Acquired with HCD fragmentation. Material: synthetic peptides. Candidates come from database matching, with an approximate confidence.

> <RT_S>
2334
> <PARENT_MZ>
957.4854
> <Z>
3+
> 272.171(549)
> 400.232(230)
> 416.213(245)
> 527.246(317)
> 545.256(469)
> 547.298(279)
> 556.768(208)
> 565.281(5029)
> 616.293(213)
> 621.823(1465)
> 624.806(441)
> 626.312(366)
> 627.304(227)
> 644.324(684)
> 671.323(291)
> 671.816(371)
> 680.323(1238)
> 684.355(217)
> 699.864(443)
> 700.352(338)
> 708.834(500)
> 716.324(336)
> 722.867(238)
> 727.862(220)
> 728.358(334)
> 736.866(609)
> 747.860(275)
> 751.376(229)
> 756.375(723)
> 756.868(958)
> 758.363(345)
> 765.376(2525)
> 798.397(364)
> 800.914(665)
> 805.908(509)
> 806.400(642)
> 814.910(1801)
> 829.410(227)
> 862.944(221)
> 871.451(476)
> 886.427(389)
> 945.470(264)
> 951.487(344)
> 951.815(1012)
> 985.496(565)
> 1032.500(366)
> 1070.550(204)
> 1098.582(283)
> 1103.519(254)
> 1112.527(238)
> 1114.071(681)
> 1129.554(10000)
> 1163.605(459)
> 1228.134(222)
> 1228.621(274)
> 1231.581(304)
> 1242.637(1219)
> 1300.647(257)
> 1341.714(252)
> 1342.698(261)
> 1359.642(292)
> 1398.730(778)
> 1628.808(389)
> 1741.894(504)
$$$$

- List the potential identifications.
  LSNTEVSKEDQQLGVIPSFNHFQPR
Match confidence: 0.99
Runners-up: none close

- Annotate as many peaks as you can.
  1129.554  y9
565.281  y9^2
765.376  b14^2
814.910  b15^2
621.823  y10^2
680.323  b12^2
1242.637  y10
951.815  prec-NH3^3
756.868  b14-NH3^2
1398.730  y12
756.375  b14-H2O^2
644.324  b6
1114.071  y19^2
806.400  b15-NH3^2
736.866  b13^2
272.171  y2
805.908  b15-H2O^2
1741.894  b16
871.451  b16^2
545.256  b5
1163.605  y20^2
699.864  y12^2
1628.808  b15
671.816  b12-NH3^2
626.312  b6-H2O
1032.500  y8
798.397  y6
951.487  prec-H2O^3
728.358  b13-NH3^2
527.246  b5-H2O
1231.581  b11
1359.642  b12
671.323  b12-H2O^2
547.298  y4
945.470  y7
1103.519  b10
1341.714  y11
416.213  b4
1112.527  y9-NH3
400.232  y3
627.304  b6-NH3
862.944  b16-NH3^2
727.862  b13-H2O^2
684.355  y5
616.293  b11^2
556.768  y9-NH3^2
1070.550  y18^2